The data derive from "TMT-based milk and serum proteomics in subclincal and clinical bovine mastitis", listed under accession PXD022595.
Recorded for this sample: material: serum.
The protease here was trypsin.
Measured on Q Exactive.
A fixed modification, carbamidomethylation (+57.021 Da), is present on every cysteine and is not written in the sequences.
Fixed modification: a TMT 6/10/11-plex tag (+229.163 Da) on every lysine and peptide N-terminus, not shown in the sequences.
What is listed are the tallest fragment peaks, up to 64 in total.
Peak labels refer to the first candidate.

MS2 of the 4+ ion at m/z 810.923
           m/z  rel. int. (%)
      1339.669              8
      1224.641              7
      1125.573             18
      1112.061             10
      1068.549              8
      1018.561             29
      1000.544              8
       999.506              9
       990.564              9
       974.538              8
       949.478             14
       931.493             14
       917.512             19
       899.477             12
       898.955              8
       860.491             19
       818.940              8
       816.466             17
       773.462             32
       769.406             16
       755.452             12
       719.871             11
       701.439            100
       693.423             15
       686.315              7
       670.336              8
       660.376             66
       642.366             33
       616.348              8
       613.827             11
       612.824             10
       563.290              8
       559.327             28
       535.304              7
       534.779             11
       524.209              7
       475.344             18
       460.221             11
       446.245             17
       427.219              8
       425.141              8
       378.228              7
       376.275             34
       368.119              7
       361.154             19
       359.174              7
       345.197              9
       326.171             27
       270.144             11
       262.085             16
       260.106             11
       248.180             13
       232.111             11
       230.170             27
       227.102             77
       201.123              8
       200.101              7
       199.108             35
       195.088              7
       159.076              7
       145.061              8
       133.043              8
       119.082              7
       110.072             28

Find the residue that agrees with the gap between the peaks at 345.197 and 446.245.
The step is 101.048; threonine (T) has residue mass 101.048 and matches it.

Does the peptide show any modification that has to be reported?
No.

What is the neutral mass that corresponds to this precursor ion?
Neutral mass = 4 × (m/z − 1.00728) = 3239.663 Da.

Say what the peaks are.
imm H: 110.07
imm C(cam): 133.04
int(SG): 145.06
int(GT): 159.08
int(GH): 195.09
int(TP): 199.11
int(IS): 201.12
int(PE): 227.10
whole tag: 230.17
int(CV-28): 232.11
int(CV): 260.11
int(TC): 262.09
int(PEV): 326.17
b1: 345.20
int(CVV): 359.17
int(VTC): 361.15
int(HDD): 368.12
y1: 376.28
int(GHDD): 425.14
int(TPEV): 427.22
b2: 446.25
int(VTCV): 460.22
y2: 475.34
y7^2: 534.78
b3: 559.33
y8^2: 563.29
y9^2: 612.82
b4-18: 642.37
b4: 660.38
y10^2: 670.34
int(PEVTCV): 686.32
y4: 701.44
y11^2: 719.87
b5-18: 755.45
y12^2: 769.41
b5: 773.46
y5: 816.47
y13^2: 818.94
b6: 860.49
y14^2: 898.96
b7: 917.51
y6: 931.49
y15^2: 949.48
a8: 990.56
b8-18: 1000.54
b8: 1018.56
y7: 1068.55
y18^2: 1112.06
y8: 1125.57
y9: 1224.64
y10: 1339.67

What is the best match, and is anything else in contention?
DTLTISGTPEVTCVVVDVGHDDPEVK - firm